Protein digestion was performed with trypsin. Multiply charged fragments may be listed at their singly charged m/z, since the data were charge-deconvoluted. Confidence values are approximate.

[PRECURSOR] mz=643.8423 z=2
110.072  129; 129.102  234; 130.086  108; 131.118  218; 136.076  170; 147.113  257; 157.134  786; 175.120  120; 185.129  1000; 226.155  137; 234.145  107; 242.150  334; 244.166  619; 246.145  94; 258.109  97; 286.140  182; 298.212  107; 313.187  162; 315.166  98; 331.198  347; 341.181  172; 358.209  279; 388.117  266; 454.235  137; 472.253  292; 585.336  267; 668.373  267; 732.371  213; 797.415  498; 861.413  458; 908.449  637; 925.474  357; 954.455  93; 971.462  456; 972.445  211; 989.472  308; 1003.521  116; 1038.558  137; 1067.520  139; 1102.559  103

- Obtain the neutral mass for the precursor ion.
  First m/z − 1.00728, then × 2: 1285.670 Da.

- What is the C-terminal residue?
  Lysine (K)

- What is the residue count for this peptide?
  11 residues.

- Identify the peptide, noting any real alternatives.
  LAIQEM(+15.99)LNNPK (near certain, 99%)

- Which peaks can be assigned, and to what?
  185.129 b2, 157.134 a2, 244.166 y2, 797.415 b7-H2O, 861.413 y7, 971.462 y8-H2O, 925.474 y8-CH4SO, 242.150 IQ internal, 989.472 y8, 472.253 y4, 358.209 y3, 668.373 y6-CH4SO, 585.336 y5, 147.113 y1, 129.102 y1-H2O, 732.371 y6, 972.445 y8-NH3, 341.181 y3-NH3, 313.187 AIQ internal, 226.155 y2-H2O, 1038.558 y9-CH4SO, 130.086 y1-NH3, 298.212 b3, 1102.559 y9, 258.109 QE internal

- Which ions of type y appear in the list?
  y1, y2, y3, y4, y5, y6, y7, y8 and y9.